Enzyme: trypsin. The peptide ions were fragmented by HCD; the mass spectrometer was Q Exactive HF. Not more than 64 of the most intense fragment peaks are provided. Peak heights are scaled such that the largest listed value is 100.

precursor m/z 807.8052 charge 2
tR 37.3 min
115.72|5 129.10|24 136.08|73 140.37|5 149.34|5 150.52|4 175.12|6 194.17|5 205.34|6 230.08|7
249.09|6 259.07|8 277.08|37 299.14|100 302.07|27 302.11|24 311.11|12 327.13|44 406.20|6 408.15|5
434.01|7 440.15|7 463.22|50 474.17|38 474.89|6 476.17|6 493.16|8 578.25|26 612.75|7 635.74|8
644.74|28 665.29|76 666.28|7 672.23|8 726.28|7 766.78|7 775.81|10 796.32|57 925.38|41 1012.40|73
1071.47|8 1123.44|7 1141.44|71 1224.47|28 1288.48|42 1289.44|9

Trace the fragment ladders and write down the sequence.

The precursor m/z of 807.8052 at charge 2+ translates to a neutral mass of 1613.596 Da.

Starting from water plus a proton (19.018), the y series reads from the C-terminus:
y1 175.12: +156.10 = R
y ion 406.20: +231.08 = a gap that may be A + C(+57.02) (this step gives no order)
y ion 463.22: +57.02 = G
y ion 578.25: +115.03 = D
y ion 665.29: +87.04 = S
y ion 796.32: +131.03 = M
y ion 925.38: +129.06 = E
y ion 1012.40: +87.02 = S
y ion 1141.44: +129.04 = E
y ion 1288.48: +147.04 = M(+15.99)
Intact peptide (MH+) less the final y ion: 326.12 = a gap consistent with Y + Y

b ladder from the N-terminus, baseline proton = 1.007:
b2 327.13: +326.12 = a gap consistent with Y + Y
b3 474.17: +147.04 = M(+15.99)

These singly charged ions give only part of the sequence: [326.12 Da]M[Oxidation]ESEMSDG[231.08 Da]R.

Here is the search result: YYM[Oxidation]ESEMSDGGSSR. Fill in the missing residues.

326.12 Da is YY, whose residues add up to 326.127.
231.08 Da is GSS, whose residues add up to 231.086.
Its calculated mass is 1613.597 Da, and the precursor gives 1613.596.

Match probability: 99%
Peak annotations: 136.08 (Y immonium) | 175.12 (y1) | 249.09 (internal M[Oxidation]E-CO) | 259.07 (internal M[Oxidation]E-H2O) | 277.08 (internal M[Oxidation]E) | 299.14 (a2) | 311.11 (internal YM[Oxidation]) | 327.13 (b2) | 406.20 (y4) | 440.15 (internal YM[Oxidation]E) | 463.22 (y5) | 474.17 (b3) | 493.16 (internal M[Oxidation]ESE) | 578.25 (y6) | 612.75 (y12-CH4SO++) | 635.74 (y12-H2O++) | 644.74 (y12++) | 665.29 (y7) | 672.23 (b5-H2O) | 726.28 (y13++) | 796.32 (y8) | 925.38 (y9) | 1012.40 (y10) | 1123.44 (y11-H2O) | 1141.44 (y11) | 1224.47 (y12-CH4SO) | 1288.48 (y12)